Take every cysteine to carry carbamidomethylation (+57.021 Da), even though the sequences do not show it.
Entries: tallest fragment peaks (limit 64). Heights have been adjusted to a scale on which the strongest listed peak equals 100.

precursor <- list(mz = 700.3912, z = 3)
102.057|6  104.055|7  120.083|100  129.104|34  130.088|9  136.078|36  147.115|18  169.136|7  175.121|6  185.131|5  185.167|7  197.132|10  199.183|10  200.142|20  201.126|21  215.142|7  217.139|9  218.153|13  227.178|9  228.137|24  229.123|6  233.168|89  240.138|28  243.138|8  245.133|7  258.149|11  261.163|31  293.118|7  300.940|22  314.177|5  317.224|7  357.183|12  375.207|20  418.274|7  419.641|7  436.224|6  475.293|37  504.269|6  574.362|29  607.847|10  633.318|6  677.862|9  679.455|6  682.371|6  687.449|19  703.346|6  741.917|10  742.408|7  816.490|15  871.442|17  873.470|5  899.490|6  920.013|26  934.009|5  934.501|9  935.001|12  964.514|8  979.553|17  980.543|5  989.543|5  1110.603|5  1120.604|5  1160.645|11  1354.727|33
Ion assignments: 147.115 = y1 +K; 218.153 = y2 +A; 317.224 = y3 +V; 418.274 = y4 +T; 475.293 = y5 +G; 574.362 = y6 +V; 687.449 = y7 +L; 816.490 = y8 +E; 979.553 = y9 +Y; 1110.603 = y10 +M; 1354.727 = y12 +PF; 677.862 = y12 2+; 741.917 = y13 2+ +K; 920.013 = y16 2+ +NIE; 261.163 = b2 +FL; 375.207 = b3 +N; 989.543 = b8; 1120.604 = b9 +M; 129.104 = y1-H2O; 130.088 = y1-NH3; 200.142 = y2-H2O; 201.126 = y2-NH3; 233.168 = a2; 215.142 = internal IE-CO; 228.137 = internal LN; 240.138 = internal EK-H2O; 243.138 = internal IE; 245.133 = internal PF; 258.149 = internal EK; 293.118 = internal YE; 357.183 = internal NIE; 504.269 = internal KPFM; 102.057 = Imm-E; 104.055 = Imm-M; 120.083 = Imm-F; 136.078 = Imm-Y
Peptide call: FLNIEKPFMYELVGTVAK (99%)
Mods: none | Elemental formula: C100H155N21O26S | Precursor mass error: +16.4 ppm | Explained intensity: 76% | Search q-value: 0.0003 | Source protein: Alanine--tRNA ligase (alaS, A0A1D2KAI1) | Residues: 321-338 | Protein's organism: Brochothrix thermosphacta | Observed mass: 2098.152 Da

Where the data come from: Experimental condition: material: bacterial cells; medium: meat simulation medium; time: exponential growth phase. Enzyme used for proteolysis: trypsin. Instrument used: Q Exactive HF-X. Fragmentation used: HCD.